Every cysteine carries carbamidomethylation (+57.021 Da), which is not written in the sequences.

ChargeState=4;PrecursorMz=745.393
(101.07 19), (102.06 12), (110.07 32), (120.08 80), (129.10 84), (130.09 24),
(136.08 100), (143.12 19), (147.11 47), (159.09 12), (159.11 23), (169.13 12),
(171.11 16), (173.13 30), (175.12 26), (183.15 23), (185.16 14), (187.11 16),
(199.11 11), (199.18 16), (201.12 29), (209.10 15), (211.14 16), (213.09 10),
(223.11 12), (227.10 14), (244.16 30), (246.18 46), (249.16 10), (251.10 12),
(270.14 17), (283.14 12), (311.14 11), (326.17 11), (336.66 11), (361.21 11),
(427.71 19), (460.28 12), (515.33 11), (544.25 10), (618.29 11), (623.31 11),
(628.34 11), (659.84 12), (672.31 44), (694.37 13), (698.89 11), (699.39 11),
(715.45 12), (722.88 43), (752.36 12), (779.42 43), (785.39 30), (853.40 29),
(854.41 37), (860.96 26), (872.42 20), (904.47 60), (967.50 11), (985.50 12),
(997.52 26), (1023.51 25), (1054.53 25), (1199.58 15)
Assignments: y1 +K at 147.11, y2 +V at 246.18, y3 +D at 361.21, y4 +V at 460.28, y13^2 at 694.37, y14^2 +G at 722.88, y15^2 +I at 779.42, y16^2 +Y at 860.96, y17^2 +S at 904.47, y19^2 +SV at 997.52, b2 +AH at 209.10, b5 +TSF at 544.25, b6 +Q at 672.31, b6^2 at 336.66, b7 +I at 785.39, b8 +S at 872.42, y1-18 at 129.10, y1-17 at 130.09, b8-18 at 854.41, b8-18^2 at 427.71, b9-18 at 967.50, b10-18 at 1054.53, internal-IG-28 at 143.12, internal-SV-28 at 159.11, internal-IG at 171.11, internal-IS-28 at 173.13, internal-SV at 187.11, internal-IS at 201.12, internal-SY-28 at 223.11, internal-SY at 251.10, immonium Q at 101.07, immonium H at 110.07, immonium F at 120.08, immonium Y at 136.08
First choice: AHTSFQISLSVSYIGSRPASNMAIVDVK
Match probability: 99%
PTMs: none; Intensity explained: 70%; From protein: Alpha-2-macroglobulin (A2M, Q7SIH1); Position in protein: 1394-1421; Protein's organism: Bos taurus; Neutral mass: 2977.543 Da

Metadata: Species in the dataset: Homo sapiens and Mycobacterium tuberculosis H37Rv. The sample: material: exhaled breath condensate; extract: total protein, trypsin digest. The sample was digested using trypsin. The instrument was Q Exactive HF-X.